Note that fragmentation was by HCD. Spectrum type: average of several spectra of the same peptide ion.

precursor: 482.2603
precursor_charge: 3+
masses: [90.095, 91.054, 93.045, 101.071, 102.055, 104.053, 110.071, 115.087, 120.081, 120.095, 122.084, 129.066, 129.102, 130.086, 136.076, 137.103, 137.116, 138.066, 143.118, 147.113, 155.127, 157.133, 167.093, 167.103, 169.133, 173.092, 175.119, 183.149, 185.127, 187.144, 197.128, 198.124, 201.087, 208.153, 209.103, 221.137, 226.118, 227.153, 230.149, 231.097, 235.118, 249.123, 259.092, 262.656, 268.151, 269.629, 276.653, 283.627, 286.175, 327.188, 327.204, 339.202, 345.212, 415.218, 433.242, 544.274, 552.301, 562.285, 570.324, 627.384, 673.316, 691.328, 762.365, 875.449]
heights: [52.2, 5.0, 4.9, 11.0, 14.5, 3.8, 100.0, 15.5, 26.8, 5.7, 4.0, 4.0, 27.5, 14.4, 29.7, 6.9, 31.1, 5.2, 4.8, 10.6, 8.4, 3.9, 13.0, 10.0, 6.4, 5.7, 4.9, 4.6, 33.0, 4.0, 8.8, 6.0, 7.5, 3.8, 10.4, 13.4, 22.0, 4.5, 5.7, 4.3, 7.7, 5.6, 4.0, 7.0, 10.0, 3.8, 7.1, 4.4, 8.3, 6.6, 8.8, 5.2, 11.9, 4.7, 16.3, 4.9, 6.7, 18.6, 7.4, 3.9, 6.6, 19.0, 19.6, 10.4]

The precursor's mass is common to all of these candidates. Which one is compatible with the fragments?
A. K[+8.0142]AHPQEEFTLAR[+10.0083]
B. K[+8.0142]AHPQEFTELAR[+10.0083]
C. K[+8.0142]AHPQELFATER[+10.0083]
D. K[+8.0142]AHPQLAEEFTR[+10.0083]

Choice D (K[+8.0142]AHPQLAEEFTR[+10.0083]). How many b and y ions match? 5 for A, 5 for B, 6 for C and 10 for D.

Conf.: 99%
Marked peaks: immonium Q = 101.07, immonium E = 102.06, immonium H = 110.07, immonium F = 120.08, internal AE-CO = 173.09, y1 = 185.13, internal PQ-CO = 198.12, internal AE = 201.09, b2 = 208.15, internal AH = 209.10, internal PQ = 226.12, internal EE-CO = 231.10, internal HP = 235.12, internal FT = 249.12, internal EE = 259.09, y2 = 286.18, b3-H2O = 327.20, internal PQL = 339.20, b3 = 345.21, y3 = 433.24, y4-H2O = 544.27, y4 = 562.29, b5 = 570.32, y5-H2O = 673.32, y5 = 691.33, y6 = 762.37, y7 = 875.45